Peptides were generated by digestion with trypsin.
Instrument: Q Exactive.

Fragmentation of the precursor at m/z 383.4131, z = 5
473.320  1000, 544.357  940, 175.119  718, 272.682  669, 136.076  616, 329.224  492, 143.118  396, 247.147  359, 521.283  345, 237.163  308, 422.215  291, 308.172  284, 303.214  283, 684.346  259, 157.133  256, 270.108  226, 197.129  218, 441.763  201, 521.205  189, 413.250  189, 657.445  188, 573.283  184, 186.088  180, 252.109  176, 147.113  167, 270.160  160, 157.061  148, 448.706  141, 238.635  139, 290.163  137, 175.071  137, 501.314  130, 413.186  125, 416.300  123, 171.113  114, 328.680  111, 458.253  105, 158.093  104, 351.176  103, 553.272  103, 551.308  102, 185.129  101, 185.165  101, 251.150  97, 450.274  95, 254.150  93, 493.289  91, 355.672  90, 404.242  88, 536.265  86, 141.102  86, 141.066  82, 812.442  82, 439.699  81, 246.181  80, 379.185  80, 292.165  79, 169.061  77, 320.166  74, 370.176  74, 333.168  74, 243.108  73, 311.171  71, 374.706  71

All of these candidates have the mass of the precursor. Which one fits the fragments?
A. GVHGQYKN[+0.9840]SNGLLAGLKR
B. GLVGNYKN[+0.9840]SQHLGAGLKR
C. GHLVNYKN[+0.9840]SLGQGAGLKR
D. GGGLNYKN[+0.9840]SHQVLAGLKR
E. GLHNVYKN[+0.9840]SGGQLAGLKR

E = GLHNVYKN[+0.9840]SGGQLAGLKR.

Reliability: 95%
Explained peaks: 175.119 [y1], 303.214 [y2], 416.300 [y3], 473.320 [y4], 237.163 [y4++], 544.357 [y5], 272.682 [y5++], 657.445 [y6], 329.224 [y6++], 450.274 [y9++], 551.308 [y11++], 171.113 [b2], 308.172 [b3], 422.215 [b4], 521.283 [b5], 684.346 [b6], 812.442 [b7], 536.265 [b10++], 158.093 [y1-NH3], 413.250 [y8-NH3++], 441.763 [y9-NH3++], 290.163 [b3-H2O], 143.118 [a2], 493.289 [a5], 157.133 [internal LA-CO], 185.129 [internal LA], 186.088 [internal GQ], 243.108 [internal GGQ], 251.150 [internal LH], 252.109 [internal HN], 292.165 [internal YK], 351.176 [internal HNV], 136.076 [imm(Y)]